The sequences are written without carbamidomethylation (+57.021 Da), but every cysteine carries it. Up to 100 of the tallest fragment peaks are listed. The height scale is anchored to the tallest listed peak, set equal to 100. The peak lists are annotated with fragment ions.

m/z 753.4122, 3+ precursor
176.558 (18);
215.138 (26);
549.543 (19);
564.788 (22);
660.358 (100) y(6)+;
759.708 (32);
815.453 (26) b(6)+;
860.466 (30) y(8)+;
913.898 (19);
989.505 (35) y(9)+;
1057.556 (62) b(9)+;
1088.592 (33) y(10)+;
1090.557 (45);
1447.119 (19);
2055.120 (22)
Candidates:
* LYRPWVGGQIVESIPSSIEK: 0.90
Chemical formula: C104H164N26O30; Monoisotopic mass: 2257.2107 Da; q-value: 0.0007; Observed mass: 2257.215 Da; Residues whose order the peaks leave open: L1-V6, G7-Q9, S13-I14, P15-K20

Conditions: Organism of origin: Aspergillus brasiliensis CBS 101740. Sample conditions: strain: CBS 101740; material: conidia; treatment: pulsed light; dose: 1.24 J/cm2. Digestion enzyme: trypsin. Note that the instrument was Q Exactive HF.